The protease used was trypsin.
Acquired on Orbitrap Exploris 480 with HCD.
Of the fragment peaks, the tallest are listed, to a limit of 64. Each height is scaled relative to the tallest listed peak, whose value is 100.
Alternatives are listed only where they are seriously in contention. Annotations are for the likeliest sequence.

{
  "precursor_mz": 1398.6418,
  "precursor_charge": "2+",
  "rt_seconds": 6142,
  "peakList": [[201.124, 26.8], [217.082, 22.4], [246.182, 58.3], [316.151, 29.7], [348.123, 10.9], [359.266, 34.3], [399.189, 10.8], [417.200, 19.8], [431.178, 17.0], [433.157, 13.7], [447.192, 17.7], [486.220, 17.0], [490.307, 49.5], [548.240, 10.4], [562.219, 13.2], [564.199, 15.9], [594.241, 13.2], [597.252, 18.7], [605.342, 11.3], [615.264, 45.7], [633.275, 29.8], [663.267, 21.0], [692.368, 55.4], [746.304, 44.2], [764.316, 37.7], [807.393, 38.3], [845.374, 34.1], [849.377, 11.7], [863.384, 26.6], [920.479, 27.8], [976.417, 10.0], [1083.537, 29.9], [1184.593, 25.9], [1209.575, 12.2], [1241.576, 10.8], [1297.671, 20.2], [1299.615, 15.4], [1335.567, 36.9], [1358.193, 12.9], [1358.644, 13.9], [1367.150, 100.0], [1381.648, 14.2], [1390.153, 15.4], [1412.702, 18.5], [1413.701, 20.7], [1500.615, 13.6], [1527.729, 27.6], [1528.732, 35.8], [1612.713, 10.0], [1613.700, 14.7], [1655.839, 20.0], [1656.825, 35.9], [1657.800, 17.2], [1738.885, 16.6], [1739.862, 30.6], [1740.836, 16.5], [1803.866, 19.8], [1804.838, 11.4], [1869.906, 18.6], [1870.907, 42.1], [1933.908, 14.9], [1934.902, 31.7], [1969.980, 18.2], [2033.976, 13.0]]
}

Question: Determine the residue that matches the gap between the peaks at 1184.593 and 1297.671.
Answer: The spacing comes out at 113.078. That corresponds to leucine or isoleucine (L/I), residue mass 113.084.

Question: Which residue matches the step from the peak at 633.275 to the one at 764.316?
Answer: Delta = 131.041; match: methionine (M) (residue mass 131.040).

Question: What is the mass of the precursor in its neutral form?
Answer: By the relation M = (m/z − 1.00728) × 2, M is 2795.269 Da.

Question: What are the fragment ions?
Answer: [(246.18, "y2 +VK"), (359.27, "y3 +L"), (490.31, "y4 +M"), (692.37, "y6 +SD"), (807.39, "y7 +D"), (920.48, "y8 +L"), (1083.54, "y9 +Y"), (1184.59, "y10 +T"), (1297.67, "y11 +L"), (1412.70, "y12 +D"), (1527.73, "y13 +D"), (1655.84, "y14 +K"), (1933.91, "y16 +MM(+15.99)"), (201.12, "b2 +TV"), (316.15, "b3 +D"), (417.20, "b4 +T"), (633.28, "b6 +SE"), (764.32, "b7 +M"), (863.38, "b8 +V"), (1869.91, "y16-64"), (399.19, "b4-18"), (486.22, "b5-18"), (615.26, "b6-18"), (746.30, "b7-18"), (845.37, "b8-18"), (976.42, "b9-18"), (217.08, "int DT"), (348.12, "int SEM"), (431.18, "int LDSD"), (433.16, "int DTSE"), (447.19, "int SEMV"), (1413.70, "y12 iso1"), (1528.73, "y13 iso1"), (1934.90, "y16 iso1")]

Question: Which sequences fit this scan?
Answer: TVDTSEMVMM(+15.99)KDDLTYLDSDMLVK
Match confidence: probable, 90%
Alternatives: TVDTSEMVM(+15.99)MKDDLTYLDSDMLVK (outside chance, 5%)

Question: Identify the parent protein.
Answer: Sex-specific storage-protein 1 (SP1, P09179), residues 710 to 733; it is shared, with other genes numbering 1.

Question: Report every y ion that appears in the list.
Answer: y2, y3, y4, y6, y7, y8, y9, y10, y11, y12, y13, y14 and y16.

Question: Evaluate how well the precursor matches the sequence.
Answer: The m/z should be 1398.6385 in theory, so the error is +2.3 ppm.